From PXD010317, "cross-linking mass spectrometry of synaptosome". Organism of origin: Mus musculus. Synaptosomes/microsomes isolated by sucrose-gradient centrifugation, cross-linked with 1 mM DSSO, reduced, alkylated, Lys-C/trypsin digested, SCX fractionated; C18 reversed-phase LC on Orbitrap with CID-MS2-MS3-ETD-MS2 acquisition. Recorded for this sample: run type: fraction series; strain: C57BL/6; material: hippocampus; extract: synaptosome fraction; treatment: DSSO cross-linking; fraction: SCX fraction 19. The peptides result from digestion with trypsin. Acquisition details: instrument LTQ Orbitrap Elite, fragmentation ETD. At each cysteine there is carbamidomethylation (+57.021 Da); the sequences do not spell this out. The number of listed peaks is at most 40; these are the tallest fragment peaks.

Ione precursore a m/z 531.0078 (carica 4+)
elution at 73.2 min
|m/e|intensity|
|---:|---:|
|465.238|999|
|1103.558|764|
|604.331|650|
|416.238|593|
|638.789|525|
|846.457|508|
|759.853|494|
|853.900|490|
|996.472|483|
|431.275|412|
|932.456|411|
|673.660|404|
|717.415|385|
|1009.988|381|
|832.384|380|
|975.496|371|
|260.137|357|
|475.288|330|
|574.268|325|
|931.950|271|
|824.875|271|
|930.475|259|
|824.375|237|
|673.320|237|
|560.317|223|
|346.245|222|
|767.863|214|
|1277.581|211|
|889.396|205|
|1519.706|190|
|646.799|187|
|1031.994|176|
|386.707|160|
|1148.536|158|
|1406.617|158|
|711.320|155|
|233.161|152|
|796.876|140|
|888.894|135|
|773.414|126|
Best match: SKIEELEEQCSEINREK [99%]
Formula: C86H145N25O35S
Monoisotopic mass: 2120.0056 Da
Mass error: -1.6 ppm
Matched intensity: 75%
Bonds covered: 14 of 16
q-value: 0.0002
Source protein: Homer protein homolog 2 (Homer2, Q9QWW1)
Residues: 227-243
Neutral mass: 2120.002 Da
Peak identities: 233.16 is c2; 260.14 is z2; 346.25 is c3; 386.71 is z6^2+; 416.24 is z3; 475.29 is c4; 574.27 is z9^2+; 604.33 is c5; 638.79 is z10^2+; 673.32 is z16^3+; 673.66 is z16^3+ M+1; 717.42 is c6; 759.85 is z12^2+; 773.41 is z6+1; 796.88 is c13^2+; 824.38 is z13^2+; 824.88 is z13^2+ M+1; 846.46 is c7; 853.90 is c14^2+; 888.89 is z14^2+; 889.40 is z14^2+ M+1; 931.95 is c15^2+; 932.46 is c15^2+ M+1; 975.50 is c8; 996.47 is c16^2+; 1103.56 is c9; 1148.54 is z9+1; 1277.58 is z10+1; 1406.62 is z11+1; 1519.71 is z12+1